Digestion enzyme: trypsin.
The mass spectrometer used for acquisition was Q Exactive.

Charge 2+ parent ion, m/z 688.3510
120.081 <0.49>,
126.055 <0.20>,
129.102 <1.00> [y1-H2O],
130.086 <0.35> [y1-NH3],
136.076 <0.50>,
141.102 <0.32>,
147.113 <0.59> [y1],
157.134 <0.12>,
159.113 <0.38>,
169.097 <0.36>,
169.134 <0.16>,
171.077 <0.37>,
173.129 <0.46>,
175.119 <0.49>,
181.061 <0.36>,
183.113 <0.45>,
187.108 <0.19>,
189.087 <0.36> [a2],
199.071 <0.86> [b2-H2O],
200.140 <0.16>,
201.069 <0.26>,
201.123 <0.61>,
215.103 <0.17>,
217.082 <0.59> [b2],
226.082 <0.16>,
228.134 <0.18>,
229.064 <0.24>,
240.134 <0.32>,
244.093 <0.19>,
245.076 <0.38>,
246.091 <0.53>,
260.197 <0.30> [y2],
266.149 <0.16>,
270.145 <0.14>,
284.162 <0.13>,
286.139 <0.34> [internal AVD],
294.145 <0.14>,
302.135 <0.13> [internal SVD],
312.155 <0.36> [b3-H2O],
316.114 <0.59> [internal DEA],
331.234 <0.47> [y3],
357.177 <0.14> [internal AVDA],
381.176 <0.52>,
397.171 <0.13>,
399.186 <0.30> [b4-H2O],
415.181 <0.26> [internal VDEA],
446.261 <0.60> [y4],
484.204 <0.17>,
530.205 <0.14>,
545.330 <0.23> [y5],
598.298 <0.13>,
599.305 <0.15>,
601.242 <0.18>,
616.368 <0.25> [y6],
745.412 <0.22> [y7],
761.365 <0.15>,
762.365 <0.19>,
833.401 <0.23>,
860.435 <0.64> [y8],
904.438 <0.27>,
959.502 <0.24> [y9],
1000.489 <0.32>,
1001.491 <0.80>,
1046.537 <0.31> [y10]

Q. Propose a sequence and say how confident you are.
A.
1) ESLSVDEAVDALK, firm

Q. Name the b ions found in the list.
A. b2.

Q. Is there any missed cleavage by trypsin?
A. Missed sites: 0.

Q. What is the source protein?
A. Galactokinase, putative (TDE_2298, Q73KC0), residues 270 to 282.

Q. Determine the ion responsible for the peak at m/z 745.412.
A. You are looking at y7 at m/z 745.412, which corresponds to the last 7 residues (EAVDALK), charge 1+.